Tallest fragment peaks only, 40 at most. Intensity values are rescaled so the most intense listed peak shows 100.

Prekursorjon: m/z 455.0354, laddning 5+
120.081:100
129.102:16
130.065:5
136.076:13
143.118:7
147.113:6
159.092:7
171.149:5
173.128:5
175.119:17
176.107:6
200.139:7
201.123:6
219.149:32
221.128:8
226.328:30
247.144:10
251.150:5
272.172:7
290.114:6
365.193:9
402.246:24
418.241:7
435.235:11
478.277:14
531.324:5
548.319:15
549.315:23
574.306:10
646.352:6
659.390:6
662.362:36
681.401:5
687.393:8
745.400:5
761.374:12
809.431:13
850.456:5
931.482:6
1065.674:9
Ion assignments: 120.081 -> imm(F), 159.092 -> imm(W), 175.119 -> y1, 221.128 -> a2, 418.241 -> y3, 531.324 -> y4, 646.352 -> y5, 761.374 -> y6, 931.482 -> y8
Putative peptide: FTGIKHEWQVNGLDDIKDR 0.90
Modified residues: none
Formula: C101H155N29O31
Monoisotopic mass: 2270.1444 Da
Explained intensity: 32%
Bonds covered: 6 of 18
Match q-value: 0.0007
Protein match: Cofilin 2, muscle (Predicted), isoform CRA_b (Cfl2, A6HBL2)
Location: 128-146
Species: Rattus norvegicus
Residues the ladder does not order: F1-N11, G12-L13, K17-D18
Looks chimeric with: VFNLYPR (2+), giving 247.144 -> b2, 272.172 -> y2, 435.235 -> y3, 548.319 -> y4, 662.362 -> y5, 809.431 -> y6

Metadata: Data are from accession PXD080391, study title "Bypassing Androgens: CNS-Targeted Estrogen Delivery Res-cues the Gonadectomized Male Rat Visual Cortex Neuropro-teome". Sample source (organism): Rattus norvegicus. The study asks how androgen deprivation by orchiectomy changes the visual cortex proteome of male Brown Norway rats. It also tests whether brain-targeted estradiol delivery from DHED prodrug eye drops reverses these changes. The discovery comparison is intact (naive) versus orchiectomized rats, n=5 each; a second set compares orchiectomized rats given DHED or vehicle eye drops for 21 days. Sample details: strain: Brown Norway; material: visual cortex. Protease used: trypsin. Mass spectrometer used: Orbitrap Exploris 480.